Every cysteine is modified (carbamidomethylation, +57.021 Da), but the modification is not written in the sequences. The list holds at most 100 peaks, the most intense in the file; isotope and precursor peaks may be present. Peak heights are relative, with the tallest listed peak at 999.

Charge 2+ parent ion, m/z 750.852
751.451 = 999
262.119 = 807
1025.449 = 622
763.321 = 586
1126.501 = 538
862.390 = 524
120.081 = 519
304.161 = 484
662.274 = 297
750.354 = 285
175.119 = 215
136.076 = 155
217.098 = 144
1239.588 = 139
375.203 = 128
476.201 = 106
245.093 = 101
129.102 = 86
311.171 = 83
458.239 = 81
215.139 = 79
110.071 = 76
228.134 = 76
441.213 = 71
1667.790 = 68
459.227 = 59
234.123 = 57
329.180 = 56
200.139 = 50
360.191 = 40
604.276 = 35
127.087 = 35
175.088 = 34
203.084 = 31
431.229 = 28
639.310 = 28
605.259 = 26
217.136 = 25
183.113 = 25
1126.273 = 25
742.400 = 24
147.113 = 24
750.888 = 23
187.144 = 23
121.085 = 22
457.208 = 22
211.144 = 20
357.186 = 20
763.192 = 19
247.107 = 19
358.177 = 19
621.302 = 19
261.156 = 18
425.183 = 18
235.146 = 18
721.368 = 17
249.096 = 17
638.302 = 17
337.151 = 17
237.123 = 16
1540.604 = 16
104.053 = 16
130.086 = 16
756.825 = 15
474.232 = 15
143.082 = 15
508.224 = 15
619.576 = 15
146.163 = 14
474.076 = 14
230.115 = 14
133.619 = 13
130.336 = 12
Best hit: FNLTYVTGEGDER, secure, 99%
Elemental formula: C65H97N17O24; Cleavages seen: 8 of 12; Order not shown by the fragments: F1-N2, G8-D11
Peak annotations: imm(F) 120.081 | imm(F) 13C 121.085 | imm(Y) 136.076 | y1 175.119 | int. LT-CO 187.144 | int. NL-CO 200.139 | int. LT 215.139 | int. NL 228.134 | a2 234.123 | b2-NH3 245.093 | b2 262.119 | y2 304.161 | int. NLT-H2O 311.171 | int. NLT 329.180 | b3-NH3 358.177 | b3 375.203 | b4-H2O 458.239 | b4-NH3 459.227 | b5-H2O 621.302 | b5 639.310 | y6 662.274 | y7 763.321 | y8 862.390 | y9 1025.449 | y10 1126.501 | y11 1239.588

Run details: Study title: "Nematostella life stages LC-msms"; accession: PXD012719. Taxon: Nematostella vectensis. Protein digestion was performed with trypsin. Note that the instrument was Q Exactive. Where isotope peaks gave a fragment's charge, it was converted to its singly charged m/z.